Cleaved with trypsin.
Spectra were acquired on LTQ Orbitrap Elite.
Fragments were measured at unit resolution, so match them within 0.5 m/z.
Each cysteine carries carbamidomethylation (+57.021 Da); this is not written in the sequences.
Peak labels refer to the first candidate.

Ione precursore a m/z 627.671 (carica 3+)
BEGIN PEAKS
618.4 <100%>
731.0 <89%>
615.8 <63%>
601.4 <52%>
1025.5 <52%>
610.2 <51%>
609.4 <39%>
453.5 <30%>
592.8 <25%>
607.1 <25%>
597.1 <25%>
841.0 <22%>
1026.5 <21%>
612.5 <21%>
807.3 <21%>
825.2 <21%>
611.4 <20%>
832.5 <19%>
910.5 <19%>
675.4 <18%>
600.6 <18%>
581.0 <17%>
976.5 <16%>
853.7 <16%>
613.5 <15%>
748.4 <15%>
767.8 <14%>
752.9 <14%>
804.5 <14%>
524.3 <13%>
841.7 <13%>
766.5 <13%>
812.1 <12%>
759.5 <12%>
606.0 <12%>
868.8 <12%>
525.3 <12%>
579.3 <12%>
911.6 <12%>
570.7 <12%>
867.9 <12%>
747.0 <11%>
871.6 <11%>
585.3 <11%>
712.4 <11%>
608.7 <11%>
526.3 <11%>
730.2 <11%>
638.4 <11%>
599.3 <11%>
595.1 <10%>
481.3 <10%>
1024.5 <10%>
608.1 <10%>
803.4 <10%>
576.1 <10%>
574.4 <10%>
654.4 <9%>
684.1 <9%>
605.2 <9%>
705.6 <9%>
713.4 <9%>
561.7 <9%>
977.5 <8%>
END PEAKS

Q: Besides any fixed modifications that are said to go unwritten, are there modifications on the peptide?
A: None.

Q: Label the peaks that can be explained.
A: y5 (574.4), y6 +T (675.4), y7 +E (804.5), y8^2 +T (453.5), y14^2 (841.0), b6 (748.4), b8 +LD (976.5), b11^2 +TET (654.4), b14^2 +VKA (803.4), b5-H2O (601.4), b8 M+1 (977.5)

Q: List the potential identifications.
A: TVVRYELDTETVKAEK (almost certain)